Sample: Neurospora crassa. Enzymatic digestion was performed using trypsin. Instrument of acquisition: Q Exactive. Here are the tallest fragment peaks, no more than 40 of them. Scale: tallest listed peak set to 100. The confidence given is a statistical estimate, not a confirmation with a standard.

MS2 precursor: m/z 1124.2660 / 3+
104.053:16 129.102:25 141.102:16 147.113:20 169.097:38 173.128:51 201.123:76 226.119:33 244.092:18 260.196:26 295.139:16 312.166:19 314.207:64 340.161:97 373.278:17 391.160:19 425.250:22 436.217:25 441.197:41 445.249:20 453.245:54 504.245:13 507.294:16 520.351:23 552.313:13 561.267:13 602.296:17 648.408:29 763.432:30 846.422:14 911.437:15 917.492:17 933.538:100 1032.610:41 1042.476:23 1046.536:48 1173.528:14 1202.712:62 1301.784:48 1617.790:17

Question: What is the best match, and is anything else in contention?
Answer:
  TVLMMGGKVEPIDDMPAGNIVGLVGIDQFLLK (99%)

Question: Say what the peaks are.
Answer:
- 104.05: immonium M
- 129.10: y1-H2O
- 141.10: int. PA-CO
- 147.11: y1
- 169.10: int. PA
- 173.13: a2
- 201.12: b2
- 226.12: int. PAG
- 244.09: int. DQ
- 260.20: y2
- 314.21: b3
- 340.16: int. PAGN
- 373.28: y3
- 391.16: int. DQF
- 441.20: int. PIDD
- 445.25: b4
- 453.25: int. PAGNI
- 504.25: int. IDQF
- 520.35: y4
- 552.31: int. PAGNIV
- 648.41: y5
- 763.43: y6
- 917.49: b9
- 933.54: y8
- 1032.61: y9
- 1046.54: b10
- 1202.71: y11
- 1301.78: y12